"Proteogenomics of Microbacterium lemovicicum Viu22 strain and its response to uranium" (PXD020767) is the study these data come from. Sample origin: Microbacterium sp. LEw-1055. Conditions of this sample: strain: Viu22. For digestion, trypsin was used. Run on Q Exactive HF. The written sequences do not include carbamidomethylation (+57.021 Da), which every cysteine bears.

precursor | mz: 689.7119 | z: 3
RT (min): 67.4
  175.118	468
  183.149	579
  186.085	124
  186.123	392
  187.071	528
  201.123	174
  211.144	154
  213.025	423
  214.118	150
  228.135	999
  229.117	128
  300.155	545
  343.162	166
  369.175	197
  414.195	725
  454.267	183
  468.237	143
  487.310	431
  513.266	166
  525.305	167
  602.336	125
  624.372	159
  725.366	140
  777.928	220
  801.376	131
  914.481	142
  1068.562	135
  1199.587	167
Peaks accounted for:
- 175.118: y1
- 183.149: int PL-CO
- 186.123: int NV-CO
- 187.071: b2
- 201.123: int DL-CO
- 211.144: int PL
- 214.118: int NV
- 228.135: int LN
- 229.117: int DL
- 300.155: b3
- 343.162: int DLN
- 414.195: b4
- 454.267: int PLKD
- 487.310: y4
- 513.266: b5
- 525.305: int PLKDA
- 602.336: y5
- 624.372: int PLKDAV
- 777.928: y14^2
- 801.376: y7-NH3
Interpretation: ADLNVPLKDAVITDDGRVR (good)
Elemental formula: C88H151N27O30; Calculated mass: 2066.1120 Da; Matched intensity: 82%; Bond coverage: 7 of 18; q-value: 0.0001